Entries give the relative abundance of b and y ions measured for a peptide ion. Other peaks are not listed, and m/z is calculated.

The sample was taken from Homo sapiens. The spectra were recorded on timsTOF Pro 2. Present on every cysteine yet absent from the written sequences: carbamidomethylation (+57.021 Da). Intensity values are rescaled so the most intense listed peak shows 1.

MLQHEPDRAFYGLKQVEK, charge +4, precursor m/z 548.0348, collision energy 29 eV
245.13/0.75 "b2",316.19/0.62 "y5++",375.22/0.81 "y3",503.28/0.23 "y4",504.24/0.13 "b8++",510.25/0.42 "b4",
613.29/0.52 "b10++",631.38/0.52 "y5",639.29/0.73 "b5",723.34/0.51 "b12++",744.46/0.47 "y6",775.92/1.00 "y13++",
843.92/0.39 "b14++",1111.61/0.36 "y9"

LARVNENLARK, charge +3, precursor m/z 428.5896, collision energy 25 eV
187.63/0.04 "y3++",303.21/0.52 "y2",341.23/0.56 "b3",374.25/1.00 "y3",487.34/0.66 "y4",554.34/0.41 "b5",
569.33/0.57 "b10++",585.84/0.54 "y10++",601.38/0.54 "y5",683.38/0.60 "b6",730.42/0.28 "y6",797.43/0.35 "b7",
844.46/0.28 "y7"

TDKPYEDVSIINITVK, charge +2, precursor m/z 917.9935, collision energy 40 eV
574.36/0.74 "y5",605.29/0.97 "b5",734.34/1.00 "b6",800.52/0.98 "y7",887.56/0.88 "y8",948.43/0.24 "b8",
986.62/0.83 "y9",1490.81/0.86 "y13"

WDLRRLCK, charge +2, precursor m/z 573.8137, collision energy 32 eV
302.11/0.49 "b2",307.14/0.57 "y2",420.23/0.53 "y3",571.30/0.74 "b4",576.33/0.54 "y4",727.40/0.65 "b5",
840.48/1.00 "b6",845.51/0.41 "y6"

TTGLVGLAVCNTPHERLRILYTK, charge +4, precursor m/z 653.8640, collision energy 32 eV
529.30/0.42 "b6",642.38/0.04 "b7",713.42/0.36 "b8",713.42/0.44 "y11++",820.97/0.45 "y13++",900.98/0.38 "y14++",
910.48/0.56 "b17++",950.51/0.39 "y15++",986.03/1.00 "y16++",1042.58/0.46 "y17++",1062.68/0.31 "y8",1071.09/0.32 "y18++",
1120.62/0.33 "y19++",1550.76/0.14 "b15"

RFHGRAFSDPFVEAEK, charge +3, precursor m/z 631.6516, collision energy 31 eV
276.16/0.30 "y2",347.19/0.39 "y3",476.24/0.20 "y4",537.77/1.00 "b9++",575.30/0.11 "y5",584.78/0.09 "y10++",
586.29/0.28 "b10++",620.30/0.24 "y11++",659.83/0.33 "b11++",709.36/0.19 "b12++",773.88/0.32 "b13++",795.39/0.22 "y14++",
809.40/0.92 "b14++",819.42/0.37 "y7",868.92/0.19 "y15++",873.92/0.62 "b15++",934.45/0.08 "y8",1021.48/0.04 "y9",
1074.52/0.20 "b9"

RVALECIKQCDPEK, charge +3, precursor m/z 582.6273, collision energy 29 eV
373.21/1.00 "y3",440.30/0.08 "b4",452.71/0.29 "y7++",549.81/0.28 "b9++",569.34/0.17 "b5",687.34/0.35 "b11++",
729.37/0.21 "b6",842.46/0.11 "b7",904.42/0.06 "y7",1098.61/0.11 "b9"

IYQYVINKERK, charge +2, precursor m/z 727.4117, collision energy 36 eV
277.15/0.48 "b2",303.21/0.46 "y2",405.21/0.72 "b3",432.26/0.74 "y3",560.35/0.20 "y4",568.28/0.71 "b4",
667.34/1.00 "b5",674.39/0.30 "y5",780.43/0.27 "b6",787.48/0.44 "y6",886.55/0.57 "y7",1049.61/0.29 "y8",
1151.61/0.44 "b9",1177.67/0.83 "y9",1340.73/0.16 "y10"

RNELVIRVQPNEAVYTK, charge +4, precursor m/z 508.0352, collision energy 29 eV
248.16/0.15 "y2",271.15/0.09 "b2",400.19/0.44 "b3",411.22/0.16 "y3",441.27/0.30 "b7++",490.80/0.15 "b8++",
510.29/0.18 "y4",513.28/0.21 "b4",554.83/1.00 "b9++",581.33/0.24 "y5",612.35/0.25 "b5",660.38/0.18 "b11++",
709.39/0.09 "y12++",710.37/0.18 "y6",724.90/0.20 "b12++",725.43/0.07 "b6",758.93/0.13 "y13++",760.42/0.12 "b13++",
809.95/0.13 "b14++",824.41/0.07 "y7",891.49/0.10 "b15++",921.47/0.06 "y8"

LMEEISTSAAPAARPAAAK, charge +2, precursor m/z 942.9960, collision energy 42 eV
503.22/0.98 "b4",616.30/0.52 "b5",755.45/1.00 "y8",852.51/0.84 "y9",923.54/0.91 "y10",994.58/0.48 "y11",
1081.61/0.38 "y12",1182.66/0.35 "y13",1269.69/0.63 "y14"

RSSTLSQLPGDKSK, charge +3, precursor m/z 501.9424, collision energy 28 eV
316.17/0.40 "y6++",316.67/0.35 "b6++",362.24/0.39 "y3",432.22/0.23 "b4",437.24/0.34 "b8++",477.27/0.15 "y4",
534.29/0.45 "y5",545.30/0.29 "b5",631.34/0.87 "y6",632.34/1.00 "b6",744.43/0.10 "y7",760.39/0.74 "b7",
873.48/0.48 "b8"

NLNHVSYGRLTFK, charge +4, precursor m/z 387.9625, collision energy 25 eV
395.23/0.34 "y3",442.75/0.87 "y7++",486.27/1.00 "y8++",508.31/0.61 "y4",535.80/0.59 "y9++",721.44/0.47 "y6",
884.50/0.37 "y7",971.53/0.72 "y8",1070.60/0.78 "y9"

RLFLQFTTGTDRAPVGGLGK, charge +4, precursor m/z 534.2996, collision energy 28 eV
204.13/0.47 "y2",374.24/0.42 "y4",417.26/0.34 "b3",431.26/0.35 "y5",453.76/0.50 "b7++",485.28/0.38 "y10++",
530.33/0.12 "y6",530.34/0.38 "b4",535.80/0.67 "y11++",564.31/0.78 "y12++",614.84/1.00 "y13++",627.38/0.35 "y7",
658.40/0.37 "b5",665.36/0.35 "y14++",698.42/0.53 "y8",738.89/0.46 "y15++",802.92/0.52 "y16++",805.47/0.34 "b6",
859.47/0.24 "y17++",969.55/0.30 "y10",1070.60/0.45 "y11"